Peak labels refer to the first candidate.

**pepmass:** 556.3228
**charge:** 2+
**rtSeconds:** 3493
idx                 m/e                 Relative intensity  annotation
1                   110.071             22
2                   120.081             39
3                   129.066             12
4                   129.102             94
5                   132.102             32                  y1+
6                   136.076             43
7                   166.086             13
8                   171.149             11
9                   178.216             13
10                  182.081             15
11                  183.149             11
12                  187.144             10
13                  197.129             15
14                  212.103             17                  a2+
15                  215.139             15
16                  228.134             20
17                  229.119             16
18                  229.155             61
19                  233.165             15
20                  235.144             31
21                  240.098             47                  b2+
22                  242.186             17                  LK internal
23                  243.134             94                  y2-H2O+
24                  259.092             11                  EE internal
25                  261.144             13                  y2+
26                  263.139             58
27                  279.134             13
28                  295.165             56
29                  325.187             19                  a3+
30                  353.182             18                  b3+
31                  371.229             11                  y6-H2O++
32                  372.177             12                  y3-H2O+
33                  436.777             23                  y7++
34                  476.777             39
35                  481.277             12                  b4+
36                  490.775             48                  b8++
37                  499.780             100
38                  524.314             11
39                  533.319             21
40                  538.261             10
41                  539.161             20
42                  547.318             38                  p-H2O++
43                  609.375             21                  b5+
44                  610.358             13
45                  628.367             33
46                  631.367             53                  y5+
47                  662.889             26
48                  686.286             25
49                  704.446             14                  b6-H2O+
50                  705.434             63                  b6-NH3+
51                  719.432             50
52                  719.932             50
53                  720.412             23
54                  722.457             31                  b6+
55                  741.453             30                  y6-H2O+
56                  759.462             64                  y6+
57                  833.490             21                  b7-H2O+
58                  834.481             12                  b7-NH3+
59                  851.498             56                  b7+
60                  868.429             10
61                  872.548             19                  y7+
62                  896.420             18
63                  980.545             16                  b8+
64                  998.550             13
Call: [Gln->pyro-Glu]-QQLKKLEEL
ID confidence: low
Could also be: [Gln->pyro-Glu]-QQIKKLEEL - low
Leucine and isoleucine cannot be told apart here.
Measured neutral mass: 1110.631 Da

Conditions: Organism: Homo sapiens. Experimental condition: extract: HLA-I bound peptides (immunoprecipitation). A protease was not used on the sample before the peptides were measured. Instrument and fragmentation method: Orbitrap Fusion Lumos, HCD.